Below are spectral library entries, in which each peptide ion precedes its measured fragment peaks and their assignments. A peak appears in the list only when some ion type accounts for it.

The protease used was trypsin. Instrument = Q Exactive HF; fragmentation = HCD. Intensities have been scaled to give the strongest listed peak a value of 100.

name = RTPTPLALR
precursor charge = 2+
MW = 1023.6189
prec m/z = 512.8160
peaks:
74.0605|13 "imm. T"
86.0968|100 "imm. L/I"
112.0869|18 "imm. R-NH3"
157.1094|15 "y1-H2O+"
158.0918|18 "y1-NH3+"
175.1185|84 "y1+"
271.1768|8 "y2-NH3+"
456.2586|9 "b4+"
503.8153|16 "precursor-H2O++"
504.3064|21 "precursor-NH3++"
569.3785|10 "y5+"
666.3901|10 "b6+"
737.4292|16 "b7+"
767.4759|32 "y7+"
822.5188|12 "a8+"
850.5101|11 "b8+"
868.5239|17 "y8+"
How sure: near certain

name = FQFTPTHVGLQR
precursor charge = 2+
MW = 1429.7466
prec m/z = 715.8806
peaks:
101.0709|4 "imm. Q"
110.0715|33 "imm. H"
120.0807|100 "imm. F"
171.1116|3 "int(GL)"
175.1185|21 "y1+"
221.1283|5 "int(FT-CO)"
231.1129|4 "int(FT-H2O)"
248.1391|7 "a2+"
249.1227|7 "int(FT)"
259.1067|20 "b2-NH3+"
276.1336|72 "b2+"
303.1767|3 "y2+"
355.2089|8 "y6++"
377.1824|4 "int(QFT)"
405.7309|5 "y7++"
423.2010|14 "b3+"
454.2600|9 "y8++"
473.2827|22 "y4+"
504.7826|4 "y9++"
572.3514|14 "y5+"
709.4098|12 "y6+"
810.4534|8 "y7+"
889.4991|5 "y8-H2O+"
890.4877|5 "y8-NH3+"
907.5086|97 "y8+"
1008.5563|25 "y9+"
1137.6063|5 "y10-H2O+"
1138.5958|5 "y10-NH3+"
1155.6255|50 "y10+"
How sure: near certain

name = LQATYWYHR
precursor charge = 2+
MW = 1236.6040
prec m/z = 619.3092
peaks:
86.0970|100 "imm. L/I"
101.0718|6 "imm. Q"
110.0718|49 "imm. H"
112.0872|6 "imm. R-NH3"
136.0760|29 "imm. Y"
155.0807|6 "int(AT-H2O)"
158.0924|8 "y1-NH3+"
159.0917|11 "imm. W"
173.0927|5 "int(AT)"
175.1192|66 "y1+"
200.1047|4 "int(QA)"
214.1550|4 "a2+"
225.1236|13 "b2-NH3+"
242.1498|39 "b2+"
295.1510|6 "y2-NH3+"
312.1778|9 "y2+"
313.1863|4 "b3+"
458.2118|5 "y3-NH3+"
475.2429|17 "y3+"
554.2599|4 "y8-NH3++"
661.3209|21 "y4+"
824.3882|15 "y5+"
908.4244|4 "b7-H2O+"
925.4323|21 "y6+"
979.4464|7 "y7-NH3+"
996.4705|61 "y7+"
1107.5044|10 "y8-NH3+"
How sure: near certain